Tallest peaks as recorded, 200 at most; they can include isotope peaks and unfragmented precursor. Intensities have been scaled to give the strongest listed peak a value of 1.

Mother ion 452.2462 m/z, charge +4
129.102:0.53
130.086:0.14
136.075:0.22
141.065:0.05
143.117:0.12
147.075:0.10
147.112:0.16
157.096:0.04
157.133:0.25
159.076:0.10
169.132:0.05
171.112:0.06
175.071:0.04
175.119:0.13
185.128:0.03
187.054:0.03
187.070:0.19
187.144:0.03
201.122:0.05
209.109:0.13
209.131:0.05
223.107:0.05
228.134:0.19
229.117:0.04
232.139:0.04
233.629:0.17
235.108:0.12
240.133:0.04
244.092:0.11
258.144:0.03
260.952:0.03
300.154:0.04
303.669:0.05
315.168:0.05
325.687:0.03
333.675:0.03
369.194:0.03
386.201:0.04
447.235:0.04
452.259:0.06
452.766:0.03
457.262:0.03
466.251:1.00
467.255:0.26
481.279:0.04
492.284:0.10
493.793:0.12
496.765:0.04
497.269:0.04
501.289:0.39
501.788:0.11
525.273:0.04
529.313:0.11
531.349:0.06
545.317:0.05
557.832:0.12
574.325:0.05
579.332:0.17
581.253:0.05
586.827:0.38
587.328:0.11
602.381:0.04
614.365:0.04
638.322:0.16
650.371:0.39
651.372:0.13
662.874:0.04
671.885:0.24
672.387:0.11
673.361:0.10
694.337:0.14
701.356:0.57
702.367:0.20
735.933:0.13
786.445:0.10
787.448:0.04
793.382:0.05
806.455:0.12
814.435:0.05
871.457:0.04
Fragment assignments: y1 (175.12) | internal GLG (228.13) | y2 (232.14) | y4++ (233.63) | internal LGS-H2O (240.13) | internal GEG (244.09) | internal LGS (258.14) | internal LGE (300.15) | y6++ (325.69) | y3 (369.19) | y4 (466.25) | y4 iso1 (467.26) | y10++ (496.77) | y10++ iso1 (497.27) | b5-H2O (525.27) | y5 (579.33) | y6 (650.37) | y6 iso1 (651.37) | a7 (673.36) | b7 (701.36) | a8 (786.45) | a8 iso1 (787.45) | y8 (806.46) | b8 (814.44) | b9 (871.46)
Best hit: ERLGSTGLGEGVAIPHGR
Estimated confidence: very strong, 99%
Explained intensity: 40%
Observed mass: 1804.956 Da
Order not fixed by the main ion series: E1-G7, G11-V12

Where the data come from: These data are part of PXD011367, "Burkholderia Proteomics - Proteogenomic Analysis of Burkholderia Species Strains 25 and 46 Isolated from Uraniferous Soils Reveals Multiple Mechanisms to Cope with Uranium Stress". This one is from Burkholderia sp. H5.7(2011). Sample conditions: strain: SRS-46; genome: SAMN08567954; material: cells; treatment: untreated (no uranium); dose: 0 µM uranium; time: 1 day; medium: 4 M medium with 0.04% yeast extract. The proteins had been digested by trypsin. Instrument used: Q Exactive.